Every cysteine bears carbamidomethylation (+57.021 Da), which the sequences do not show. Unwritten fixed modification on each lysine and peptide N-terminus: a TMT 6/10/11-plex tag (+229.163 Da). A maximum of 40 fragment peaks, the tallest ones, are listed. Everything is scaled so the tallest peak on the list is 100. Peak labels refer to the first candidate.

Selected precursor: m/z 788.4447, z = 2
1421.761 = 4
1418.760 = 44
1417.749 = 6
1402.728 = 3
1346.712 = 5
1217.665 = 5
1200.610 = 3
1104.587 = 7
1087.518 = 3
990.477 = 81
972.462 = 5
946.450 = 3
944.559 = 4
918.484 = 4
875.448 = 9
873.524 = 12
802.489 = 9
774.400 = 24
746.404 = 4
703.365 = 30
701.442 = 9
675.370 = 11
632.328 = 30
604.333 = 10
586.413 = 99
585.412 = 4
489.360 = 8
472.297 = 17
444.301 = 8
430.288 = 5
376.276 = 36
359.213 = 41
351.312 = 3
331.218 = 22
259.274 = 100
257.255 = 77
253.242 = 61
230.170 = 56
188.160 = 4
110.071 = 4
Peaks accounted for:
y1+	376.276
y2+	489.360
y3+	586.413
y4+	701.442
y5+	802.489
y6+	873.524
y7+	944.559
y8+	1104.587
y9+	1217.665
b1+	359.213
b2+	472.297
b3+	632.328
b4+	703.365
b5+	774.400
b6+	875.448
b7+	990.477
b9+	1200.610
b7-H2O+	972.462
a1+	331.218
a2+	444.301
a3+	604.333
a4+	675.370
a5+	746.404
whole tag	230.170
Proposed peptides:
- ELCAATDPIK, probability 0.99
Elemental formula: C63[13C]8H120N14[15N]2O21S; Monoisotopic mass: 1574.8744 Da; Error: +0.3 ppm; Matched intensity: 62%; Bond coverage: 9 of 9; Protein: NADP-dependent oxidoreductase domain-containing protein (MGAL_10B014845, A0A8B6GIM7); Taxon: Mytilus galloprovincialis; Order not fixed by the main ion series: none

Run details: Sample from Mytilus galloprovincialis. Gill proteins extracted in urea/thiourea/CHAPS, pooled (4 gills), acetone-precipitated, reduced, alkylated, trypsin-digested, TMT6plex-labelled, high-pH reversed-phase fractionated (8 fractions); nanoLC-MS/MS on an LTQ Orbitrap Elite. Experimental condition: run type: fraction series; material: gills; mixed conditions: control, solvent control (acetone) and TDCPP 10 µg/L at 7 and 28 days; extract: high pH reversed-phase peptide fraction; fraction: fraction 4. The protein sample was treated with trypsin for digestion. The spectra were recorded on LTQ Orbitrap Elite.